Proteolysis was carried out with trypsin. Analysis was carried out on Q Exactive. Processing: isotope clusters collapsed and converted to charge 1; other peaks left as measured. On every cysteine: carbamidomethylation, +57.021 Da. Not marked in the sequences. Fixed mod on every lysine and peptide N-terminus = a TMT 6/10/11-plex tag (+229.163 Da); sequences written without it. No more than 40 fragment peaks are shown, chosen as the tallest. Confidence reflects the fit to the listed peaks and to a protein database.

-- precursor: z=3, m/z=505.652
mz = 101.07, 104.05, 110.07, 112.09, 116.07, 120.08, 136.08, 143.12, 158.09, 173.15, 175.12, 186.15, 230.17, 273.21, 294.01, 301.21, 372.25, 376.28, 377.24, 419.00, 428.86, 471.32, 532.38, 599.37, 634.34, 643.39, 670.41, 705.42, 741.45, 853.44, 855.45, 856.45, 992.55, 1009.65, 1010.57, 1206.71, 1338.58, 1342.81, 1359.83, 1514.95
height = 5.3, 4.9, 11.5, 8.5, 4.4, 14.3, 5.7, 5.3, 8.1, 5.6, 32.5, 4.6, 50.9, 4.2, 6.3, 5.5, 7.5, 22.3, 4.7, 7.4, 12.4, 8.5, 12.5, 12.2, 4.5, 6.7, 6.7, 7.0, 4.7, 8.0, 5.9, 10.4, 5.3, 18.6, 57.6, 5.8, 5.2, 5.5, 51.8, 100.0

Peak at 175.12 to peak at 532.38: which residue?
Taking the difference yields 357.26, in agreement with lysine (K) with a TMT 6/10/11-plex tag, residue mass 357.26.

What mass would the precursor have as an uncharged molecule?
Neutral mass = 3 × (m/z − 1.00728) = 1513.934 Da.

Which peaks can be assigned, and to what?
101.07 immonium Q | 112.09 immonium R-NH3 | 158.09 y1-NH3 | 175.12 y1 | 230.17 whole tag | 273.21 a1 | 301.21 b1 | 372.25 b2 | 471.32 b3 | 532.38 y2 | 599.37 b4 | 670.41 b5 | 741.45 b6 | 1514.95 precursor

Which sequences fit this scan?
AAVQAALEKR
Conf.: 0.99

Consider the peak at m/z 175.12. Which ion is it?
m/z 175.12 is assigned as y1, that is, the last residue (R), charge 1+.